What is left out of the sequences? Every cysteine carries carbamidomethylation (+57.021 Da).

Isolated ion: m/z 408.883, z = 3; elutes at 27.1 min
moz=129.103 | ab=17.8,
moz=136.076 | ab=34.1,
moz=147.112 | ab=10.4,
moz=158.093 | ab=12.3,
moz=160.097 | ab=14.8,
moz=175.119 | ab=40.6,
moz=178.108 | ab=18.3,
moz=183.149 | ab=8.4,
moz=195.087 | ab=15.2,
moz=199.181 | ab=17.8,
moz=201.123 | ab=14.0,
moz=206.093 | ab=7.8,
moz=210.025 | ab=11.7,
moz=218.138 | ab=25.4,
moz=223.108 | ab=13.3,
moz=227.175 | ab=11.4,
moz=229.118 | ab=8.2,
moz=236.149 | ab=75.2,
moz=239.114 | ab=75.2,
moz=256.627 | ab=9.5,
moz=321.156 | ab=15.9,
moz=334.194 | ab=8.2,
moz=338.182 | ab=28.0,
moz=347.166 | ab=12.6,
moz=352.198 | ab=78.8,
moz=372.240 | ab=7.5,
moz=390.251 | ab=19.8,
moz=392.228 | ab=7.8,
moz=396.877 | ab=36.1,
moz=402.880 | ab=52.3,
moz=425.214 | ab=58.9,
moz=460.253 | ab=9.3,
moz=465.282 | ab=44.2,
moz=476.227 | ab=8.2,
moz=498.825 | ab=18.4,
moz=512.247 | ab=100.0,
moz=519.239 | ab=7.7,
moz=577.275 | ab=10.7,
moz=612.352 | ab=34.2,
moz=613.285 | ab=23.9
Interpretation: THILFTSSYR [99%]
PTMs: none | Calculated mass: 1223.6299 Da | Observed mass: 1223.627 Da | Residues whose order the peaks leave open: T1-H2
Identified fragments: Imm-Y = 136.076, y1-NH3 = 158.093, y1 = 175.119, int(IL-CO) = 199.181, int(IL) = 227.175, b2 = 239.114, y4(2+) = 256.627, y2-NH3 = 321.156, y2 = 338.182, b3 = 352.198, prec-H2O(3+) = 402.880, y3 = 425.214, b4 = 465.282, y4 = 512.247, b5 = 612.352

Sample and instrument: Sample from Dictyostelium discoideum. O-fucosylated proteins of Dictyostelium discoideum slugs were captured by immunoprecipitation with anti-O-Ser-fucose antibodies. Wild-type AX3 was compared with a spy knockout lacking the O-fucosyltransferase, using three biological replicates with three technical replicates each. The sample: strain: AX3; genotype: wild type; treatment: immunoprecipitation with anti-O-Ser-fucose antibody; extract: anti-FOS immunoprecipitate. Protease for the digest: trypsin. The instrument was Q Exactive Plus, and the fragmentation method was HCD.